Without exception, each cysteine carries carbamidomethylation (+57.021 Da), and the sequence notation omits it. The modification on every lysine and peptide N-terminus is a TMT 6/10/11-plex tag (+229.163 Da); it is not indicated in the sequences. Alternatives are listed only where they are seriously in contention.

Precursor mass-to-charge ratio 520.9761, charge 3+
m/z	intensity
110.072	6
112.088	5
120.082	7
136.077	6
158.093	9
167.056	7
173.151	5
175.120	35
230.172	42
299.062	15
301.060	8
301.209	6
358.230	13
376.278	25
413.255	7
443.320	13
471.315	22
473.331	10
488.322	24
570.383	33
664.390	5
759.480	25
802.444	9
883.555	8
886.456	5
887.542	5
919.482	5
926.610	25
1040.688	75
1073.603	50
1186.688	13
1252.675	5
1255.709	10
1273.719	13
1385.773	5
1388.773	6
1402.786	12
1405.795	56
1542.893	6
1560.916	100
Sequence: GKDQADLSIR 99%
Modified residues: only the fixed ones
Monoisotopic mass: 1559.9037 Da
Precursor error: +1.8 ppm
Intensity explained: 46%
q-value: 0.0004
Residues the ladder does not order: G1-D3, A5-D6
Assigned peaks: 175.120 = y1 +R; 488.322 = y4 +LSI; 802.444 = y7 +QAD; 759.480 = b3 +GKD; 887.542 = b4 +Q; 1073.603 = b6 +AD; 1186.688 = b7 +L; 1273.719 = b8 +S; 158.093 = y1-NH3; 1255.709 = b8-H2O; 1560.916 = precursor; 112.088 = imm R-NH3; 230.172 = cleaved tag

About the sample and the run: The sample under study is from Cupriavidus necator H16. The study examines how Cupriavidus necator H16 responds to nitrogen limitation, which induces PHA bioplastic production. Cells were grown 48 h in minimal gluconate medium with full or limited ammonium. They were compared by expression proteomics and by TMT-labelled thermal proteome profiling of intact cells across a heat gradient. Sample conditions: strain: H16; material: cells. Cleaved with trypsin. MS used: Q Exactive. Fragment peaks have been charge-reduced to 1+ wherever their charge could be determined.